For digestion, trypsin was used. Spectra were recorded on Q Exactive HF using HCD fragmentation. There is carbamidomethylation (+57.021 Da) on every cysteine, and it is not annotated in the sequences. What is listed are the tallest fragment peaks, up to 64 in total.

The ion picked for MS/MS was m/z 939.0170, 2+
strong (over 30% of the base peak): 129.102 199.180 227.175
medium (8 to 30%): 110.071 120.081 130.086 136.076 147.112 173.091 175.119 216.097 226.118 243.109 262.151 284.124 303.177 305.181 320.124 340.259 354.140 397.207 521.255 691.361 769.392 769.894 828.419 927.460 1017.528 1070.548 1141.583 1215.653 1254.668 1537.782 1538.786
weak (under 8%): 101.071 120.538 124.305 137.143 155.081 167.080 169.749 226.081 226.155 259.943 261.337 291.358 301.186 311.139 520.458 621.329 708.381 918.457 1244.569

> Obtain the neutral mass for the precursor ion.
Take the m/z, subtract 1.00728, multiply what remains by 2, and you get 1876.019 Da.

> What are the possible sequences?
LLLPGELAK[+114.0317]HAVSEGTK, probability 90%

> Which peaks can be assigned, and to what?
110.071: immonium H
129.102: y1-H2O
130.086: y1-NH3
147.112: y1
155.081: internal PG
199.180: a2
227.175: b2
284.124: internal PGE
305.181: y3
340.259: b3
397.207: internal LPGE
521.255: y5
691.361: y7
769.392: y14++
769.894: y14++ isotope
828.419: y8
1070.548: y9
1141.583: y10
1254.668: y11
1537.782: y14
1538.786: y14 isotope

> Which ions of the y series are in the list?
y1, y3, y5, y7, y8, y9, y10, y11 and y14.